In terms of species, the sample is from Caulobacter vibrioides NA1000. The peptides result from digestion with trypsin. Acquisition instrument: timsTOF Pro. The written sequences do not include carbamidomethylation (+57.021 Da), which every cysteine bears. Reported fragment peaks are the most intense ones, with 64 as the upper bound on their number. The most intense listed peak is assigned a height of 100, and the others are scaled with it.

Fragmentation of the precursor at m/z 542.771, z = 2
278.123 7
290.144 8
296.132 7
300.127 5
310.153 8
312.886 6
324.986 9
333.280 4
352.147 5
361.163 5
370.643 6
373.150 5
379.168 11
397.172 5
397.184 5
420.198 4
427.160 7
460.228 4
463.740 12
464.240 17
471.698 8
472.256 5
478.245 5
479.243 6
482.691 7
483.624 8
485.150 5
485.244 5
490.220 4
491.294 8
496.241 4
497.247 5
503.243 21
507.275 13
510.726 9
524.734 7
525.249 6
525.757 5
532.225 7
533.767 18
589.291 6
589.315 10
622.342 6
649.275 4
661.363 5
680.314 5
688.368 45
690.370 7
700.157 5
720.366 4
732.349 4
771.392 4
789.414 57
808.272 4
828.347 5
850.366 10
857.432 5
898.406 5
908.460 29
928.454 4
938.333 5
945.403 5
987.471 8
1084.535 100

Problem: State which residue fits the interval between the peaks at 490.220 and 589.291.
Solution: The distance between the peaks is 99.071, which fits the residue mass of valine (V), 99.068.

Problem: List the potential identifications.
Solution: GTHTVVAEDR
ID confidence: very strong

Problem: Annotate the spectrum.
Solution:
b3-H2O 278.123
y2 290.144
b3 296.132
b4-H2O 379.168
b4 397.184
y8++ 463.740
b5-H2O 478.245
y4 490.220
prec-H2O++ 533.767
y5 589.291
y6 688.368
y7-H2O 771.392
y7 789.414
y8-H2O 908.460
prec 1084.535

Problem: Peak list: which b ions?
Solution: b3 and b4.

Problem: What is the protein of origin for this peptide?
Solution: Uridylate kinase (pyrH, Q9A705), residues 235 to 244.

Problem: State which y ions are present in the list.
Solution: y2, y4, y5, y6, y7 and y8.